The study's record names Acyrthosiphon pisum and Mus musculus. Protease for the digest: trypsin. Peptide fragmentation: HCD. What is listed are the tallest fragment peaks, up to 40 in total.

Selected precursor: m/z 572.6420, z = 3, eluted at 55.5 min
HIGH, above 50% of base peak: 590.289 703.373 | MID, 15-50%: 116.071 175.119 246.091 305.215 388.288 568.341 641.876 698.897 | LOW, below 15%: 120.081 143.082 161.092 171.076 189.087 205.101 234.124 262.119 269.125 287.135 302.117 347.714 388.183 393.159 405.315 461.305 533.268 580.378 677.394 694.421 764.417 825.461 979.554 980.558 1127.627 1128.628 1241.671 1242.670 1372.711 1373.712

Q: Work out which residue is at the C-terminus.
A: Arginine, i.e. R.

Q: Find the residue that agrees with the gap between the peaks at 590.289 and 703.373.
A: The gap is 113.084, which matches leucine or isoleucine (L/I), residue mass 113.084.

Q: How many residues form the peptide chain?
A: The peptide is 13 residues long.

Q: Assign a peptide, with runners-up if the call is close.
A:
1. STMNFK[TMTpro]IGGATER	firm

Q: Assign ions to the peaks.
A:
175.12  y1
533.27  y5
590.29  y6
703.37  y7
568.34  y8++
641.88  y9++
698.90  y10++
764.42  y11++
189.09  b2
287.14  y2-NH3
388.18  y3-NH3
171.08  b2-H2O
302.12  b3-H2O
161.09  a2
234.12  internal-NF-CO
246.09  internal-MN
262.12  internal-NF
393.16  internal-MNF
580.38  internal-FK[TMTpro]
694.42  internal-NFK[TMTpro]
825.46  internal-MNFK[TMTpro]
120.08  immonium F
305.22  tag ion